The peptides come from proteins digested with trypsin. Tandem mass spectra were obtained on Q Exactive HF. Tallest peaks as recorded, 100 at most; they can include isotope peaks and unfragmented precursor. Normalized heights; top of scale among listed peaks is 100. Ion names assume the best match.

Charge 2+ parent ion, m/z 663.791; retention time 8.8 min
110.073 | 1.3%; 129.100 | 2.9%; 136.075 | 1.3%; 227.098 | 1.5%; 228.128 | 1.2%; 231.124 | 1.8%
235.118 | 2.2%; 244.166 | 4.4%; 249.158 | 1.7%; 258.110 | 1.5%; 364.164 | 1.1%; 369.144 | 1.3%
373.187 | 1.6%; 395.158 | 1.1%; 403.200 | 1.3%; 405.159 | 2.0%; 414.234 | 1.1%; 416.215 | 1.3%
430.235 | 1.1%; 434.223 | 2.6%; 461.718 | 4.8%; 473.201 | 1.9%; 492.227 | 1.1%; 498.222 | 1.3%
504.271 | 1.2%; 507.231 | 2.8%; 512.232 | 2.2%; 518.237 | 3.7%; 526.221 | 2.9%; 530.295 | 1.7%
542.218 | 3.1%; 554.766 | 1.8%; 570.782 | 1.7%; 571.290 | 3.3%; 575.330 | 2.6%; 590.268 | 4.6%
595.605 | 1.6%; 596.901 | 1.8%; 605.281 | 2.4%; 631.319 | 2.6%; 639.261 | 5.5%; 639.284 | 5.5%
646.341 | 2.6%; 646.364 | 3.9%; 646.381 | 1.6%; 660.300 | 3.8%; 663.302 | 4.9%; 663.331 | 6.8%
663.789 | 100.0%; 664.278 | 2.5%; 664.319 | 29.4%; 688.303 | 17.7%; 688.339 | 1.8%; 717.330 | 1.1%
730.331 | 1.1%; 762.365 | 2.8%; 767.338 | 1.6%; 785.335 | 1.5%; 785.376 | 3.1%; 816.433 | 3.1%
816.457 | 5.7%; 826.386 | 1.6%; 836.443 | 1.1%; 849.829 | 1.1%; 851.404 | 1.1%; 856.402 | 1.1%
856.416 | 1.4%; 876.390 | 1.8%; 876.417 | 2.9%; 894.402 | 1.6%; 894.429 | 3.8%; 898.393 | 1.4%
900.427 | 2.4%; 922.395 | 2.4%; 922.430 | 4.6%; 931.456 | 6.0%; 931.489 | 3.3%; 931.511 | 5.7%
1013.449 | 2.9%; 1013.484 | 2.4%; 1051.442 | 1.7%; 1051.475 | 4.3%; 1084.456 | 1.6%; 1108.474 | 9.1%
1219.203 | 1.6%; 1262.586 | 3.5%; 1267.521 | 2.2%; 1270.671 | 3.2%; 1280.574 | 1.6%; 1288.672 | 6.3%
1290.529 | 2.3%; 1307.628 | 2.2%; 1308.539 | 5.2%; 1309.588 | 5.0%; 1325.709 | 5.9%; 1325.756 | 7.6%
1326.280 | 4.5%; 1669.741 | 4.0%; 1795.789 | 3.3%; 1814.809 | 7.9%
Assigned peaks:
405.159 → y4
542.218 → y5 +H
639.284 → y6 +P
373.187 → b3 +TRD
688.303 → b5 +WE
785.376 → b6 +P
922.430 → b7 +H
461.718 → b7++
1051.475 → b8 +E
1108.474 → b9 +G
590.268 → b10++ +A
258.110 → y3-H2O
1051.442 → y9-H2O
526.221 → y9-H2O++
767.338 → b6-H2O
894.429 → a7
364.164 → internal-EPH
492.227 → internal-PHEGA
110.073 → imm H
First choice: TRDWEPHEGAE
How sure: 99%
Modifications: none | Molecular formula: C56H79N17O21 | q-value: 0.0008 | Observed mass: 1325.567 Da | Order not fixed by the main ion series: T1-D3, W4-E5